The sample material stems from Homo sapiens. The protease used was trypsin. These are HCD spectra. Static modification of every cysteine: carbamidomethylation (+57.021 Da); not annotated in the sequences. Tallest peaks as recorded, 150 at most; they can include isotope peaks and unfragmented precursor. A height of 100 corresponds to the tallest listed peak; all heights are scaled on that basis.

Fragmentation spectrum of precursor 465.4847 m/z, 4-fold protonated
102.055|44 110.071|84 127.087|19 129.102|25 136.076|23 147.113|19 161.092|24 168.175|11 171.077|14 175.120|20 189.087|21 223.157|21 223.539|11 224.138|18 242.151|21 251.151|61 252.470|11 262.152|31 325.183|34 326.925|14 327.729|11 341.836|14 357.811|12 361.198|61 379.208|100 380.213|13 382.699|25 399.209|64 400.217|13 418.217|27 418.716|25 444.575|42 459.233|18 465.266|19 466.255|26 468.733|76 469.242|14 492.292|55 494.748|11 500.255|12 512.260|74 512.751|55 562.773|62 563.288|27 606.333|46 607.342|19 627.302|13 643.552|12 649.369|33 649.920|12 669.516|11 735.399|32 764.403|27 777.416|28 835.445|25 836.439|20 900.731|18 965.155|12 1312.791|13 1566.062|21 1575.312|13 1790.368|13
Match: HLQLNETSTAN(deam)HIHSR
ID confidence: 99%
Runners-up: none close
Calculated monoisotopic mass: 1857.9082 Da | Share of listed intensity explained: 63% | Bond coverage: 13 of 15 | Order not fixed by the main ion series: H1-L2, H12-I13
Annotation:
ion	m/z
immonium E	102.06
immonium H	110.07
int. TS-CO	161.09
int. TS-H2O	171.08
y1	175.12
int. TS	189.09
a2	223.16
int. LQ	242.15
b2	251.15
y2	262.15
y5++	325.18
y9+++	341.84
b3-H2O	361.20
b3	379.21
b3 iso1	380.21
y6++	382.70
y3	399.21
y3 iso1	400.22
y7++	418.22
y7++ iso1	418.72
y8++	468.73
b4	492.29
y9++	512.26
b9++	512.75
y10++	562.77
b5	606.33
y11++	627.30